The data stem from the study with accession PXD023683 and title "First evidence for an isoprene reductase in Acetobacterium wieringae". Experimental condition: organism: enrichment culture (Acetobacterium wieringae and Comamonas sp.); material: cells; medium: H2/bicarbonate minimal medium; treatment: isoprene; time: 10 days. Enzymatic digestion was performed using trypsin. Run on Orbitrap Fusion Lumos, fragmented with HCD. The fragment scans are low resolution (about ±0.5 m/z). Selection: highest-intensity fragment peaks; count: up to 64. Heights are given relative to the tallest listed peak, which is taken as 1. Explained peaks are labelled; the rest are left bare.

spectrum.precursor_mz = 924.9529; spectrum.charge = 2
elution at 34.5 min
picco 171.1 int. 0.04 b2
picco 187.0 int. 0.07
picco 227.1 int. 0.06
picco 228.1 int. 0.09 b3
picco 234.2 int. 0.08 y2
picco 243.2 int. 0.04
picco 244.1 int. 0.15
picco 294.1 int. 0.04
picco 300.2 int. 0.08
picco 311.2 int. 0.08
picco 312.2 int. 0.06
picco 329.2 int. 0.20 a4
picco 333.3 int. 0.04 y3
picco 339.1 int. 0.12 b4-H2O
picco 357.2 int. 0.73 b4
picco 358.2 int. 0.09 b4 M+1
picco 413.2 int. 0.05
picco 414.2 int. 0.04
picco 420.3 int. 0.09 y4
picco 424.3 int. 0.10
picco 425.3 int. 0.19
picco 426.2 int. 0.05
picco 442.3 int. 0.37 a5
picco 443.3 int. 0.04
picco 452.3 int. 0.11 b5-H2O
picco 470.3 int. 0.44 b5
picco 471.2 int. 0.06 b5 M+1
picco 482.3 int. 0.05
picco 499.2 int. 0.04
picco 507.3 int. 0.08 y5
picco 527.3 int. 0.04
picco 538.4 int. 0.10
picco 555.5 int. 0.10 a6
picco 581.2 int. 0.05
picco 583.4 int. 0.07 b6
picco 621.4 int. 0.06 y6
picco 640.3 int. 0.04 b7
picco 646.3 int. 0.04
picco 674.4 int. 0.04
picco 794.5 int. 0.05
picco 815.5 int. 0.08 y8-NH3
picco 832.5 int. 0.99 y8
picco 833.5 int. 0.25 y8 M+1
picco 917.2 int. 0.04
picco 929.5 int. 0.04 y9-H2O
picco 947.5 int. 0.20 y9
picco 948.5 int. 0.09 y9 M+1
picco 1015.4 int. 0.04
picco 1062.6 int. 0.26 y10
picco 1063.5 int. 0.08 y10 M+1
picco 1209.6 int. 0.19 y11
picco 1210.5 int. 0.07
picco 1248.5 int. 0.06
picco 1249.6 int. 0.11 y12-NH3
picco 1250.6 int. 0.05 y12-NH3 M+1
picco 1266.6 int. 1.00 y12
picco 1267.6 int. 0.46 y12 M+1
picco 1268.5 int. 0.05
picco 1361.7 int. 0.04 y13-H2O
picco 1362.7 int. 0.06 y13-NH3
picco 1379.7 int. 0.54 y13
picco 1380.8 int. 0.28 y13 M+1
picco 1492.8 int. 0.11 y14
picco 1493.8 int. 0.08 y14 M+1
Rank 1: LGGEIIGFDDPNNSSVSK [99%]
Modified residues: none
Calculated mass: 1847.8901 Da
Error: +0.6 ppm
Matched intensity: 82%